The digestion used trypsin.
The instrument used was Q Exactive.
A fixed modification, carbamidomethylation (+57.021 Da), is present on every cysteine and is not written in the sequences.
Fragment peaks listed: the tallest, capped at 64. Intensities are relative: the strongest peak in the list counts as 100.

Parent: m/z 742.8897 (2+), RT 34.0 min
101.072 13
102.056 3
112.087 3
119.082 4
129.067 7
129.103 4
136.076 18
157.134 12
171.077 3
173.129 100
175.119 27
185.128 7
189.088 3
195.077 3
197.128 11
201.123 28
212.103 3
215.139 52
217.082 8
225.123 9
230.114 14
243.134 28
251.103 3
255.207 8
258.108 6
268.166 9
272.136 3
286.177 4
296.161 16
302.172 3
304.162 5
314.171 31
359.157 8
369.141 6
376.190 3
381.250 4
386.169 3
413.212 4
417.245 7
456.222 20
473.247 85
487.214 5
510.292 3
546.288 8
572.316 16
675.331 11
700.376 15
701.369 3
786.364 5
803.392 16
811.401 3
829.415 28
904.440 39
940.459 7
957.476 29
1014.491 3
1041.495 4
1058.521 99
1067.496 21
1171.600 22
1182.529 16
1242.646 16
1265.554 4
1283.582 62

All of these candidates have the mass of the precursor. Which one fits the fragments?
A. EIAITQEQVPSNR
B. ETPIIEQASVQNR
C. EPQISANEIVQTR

The answer is A. Match counts for b and y ions: 11 for A, 1 for B and 1 for C.

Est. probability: 0.99
Peak identities:
* 175.12 = y1+
* 473.25 = y4+
* 572.32 = y5+
* 700.38 = y6+
* 829.42 = y7+
* 957.48 = y8+
* 1058.52 = y9+
* 1171.60 = y10+
* 1242.65 = y11+
* 243.13 = b2+
* 314.17 = b3+
* 272.14 = y2-NH3+
* 456.22 = y4-NH3+
* 811.40 = y7-H2O+
* 1041.50 = y9-NH3+
* 225.12 = b2-H2O+
* 296.16 = b3-H2O+
* 510.29 = b5-H2O+
* 102.06 = a1+
* 215.14 = a2+
* 286.18 = a3+
* 157.13 = internal IA-CO
* 185.13 = internal IA
* 197.13 = internal VP
* 212.10 = internal TQ-H2O
* 230.11 = internal TQ
* 258.11 = internal QE
* 359.16 = internal TQE
* 386.17 = internal QEQ
* 487.21 = internal TQEQ
* 101.07 = Q immonium
* 112.09 = R-NH3 immonium
Further peaks fit a co-eluting peptide: TVTDYTQEEIER (2+), giving b2+ 201.12, b3+ 302.17, y2+ 304.16, y3+ 417.25, y4+ 546.29, y5+ 675.33, y6+ 803.39, y7+ 904.44, y8+ 1067.50, y9+ 1182.53, y10+ 1283.58